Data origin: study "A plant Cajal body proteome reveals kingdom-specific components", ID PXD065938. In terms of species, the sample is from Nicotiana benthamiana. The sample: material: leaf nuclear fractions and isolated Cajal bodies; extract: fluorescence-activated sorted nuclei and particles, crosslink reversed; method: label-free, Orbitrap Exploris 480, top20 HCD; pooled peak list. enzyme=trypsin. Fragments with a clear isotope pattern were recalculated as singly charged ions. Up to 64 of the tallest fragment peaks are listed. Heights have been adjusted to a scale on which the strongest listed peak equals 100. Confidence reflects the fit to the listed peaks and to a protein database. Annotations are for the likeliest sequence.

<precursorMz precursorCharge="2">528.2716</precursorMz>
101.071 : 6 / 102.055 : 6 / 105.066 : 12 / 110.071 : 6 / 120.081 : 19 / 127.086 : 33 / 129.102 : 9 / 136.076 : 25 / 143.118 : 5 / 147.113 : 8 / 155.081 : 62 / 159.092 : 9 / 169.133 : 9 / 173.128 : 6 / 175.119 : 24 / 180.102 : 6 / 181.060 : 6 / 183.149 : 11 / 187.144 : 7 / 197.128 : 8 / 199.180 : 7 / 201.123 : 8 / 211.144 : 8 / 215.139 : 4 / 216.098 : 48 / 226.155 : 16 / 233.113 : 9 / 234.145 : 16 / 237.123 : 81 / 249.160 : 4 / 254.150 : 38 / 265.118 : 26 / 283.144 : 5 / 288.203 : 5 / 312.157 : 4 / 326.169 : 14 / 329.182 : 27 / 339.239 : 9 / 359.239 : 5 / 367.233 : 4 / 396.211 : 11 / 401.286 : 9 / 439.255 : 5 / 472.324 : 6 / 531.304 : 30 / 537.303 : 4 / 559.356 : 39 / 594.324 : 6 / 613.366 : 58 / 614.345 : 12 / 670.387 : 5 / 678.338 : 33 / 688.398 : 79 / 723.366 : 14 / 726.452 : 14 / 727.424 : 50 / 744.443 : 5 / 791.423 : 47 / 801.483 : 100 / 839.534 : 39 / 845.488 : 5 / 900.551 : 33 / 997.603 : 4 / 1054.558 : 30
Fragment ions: 175.12 y(1) +R | 288.20 y(2) +L | 531.30 y(4) +GW | 678.34 y(5) +M(ox) | 791.42 y(6) +L | 396.21 y(6)²⁺ | 265.12 b(2) +TY | 614.35 y(5)-CH4SO | 727.42 y(6)-CH4SO | 237.12 a(2) | 136.08 immonium Y | 159.09 immonium W
Leading candidate: TYLM(ox)GWLR (confident)
PTMs: oxidation on M4
Formula: C49H74N12O12S
Error: +1.6 ppm
Explained intensity: 28%
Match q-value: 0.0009
Protein: Photosystem I P700 chlorophyll a apoprotein A2 (psaB, Q3C1H9)
Position in protein: 614-621
Precursor neutral mass: 1054.529 Da
Peptide ends: one end was not made by the enzyme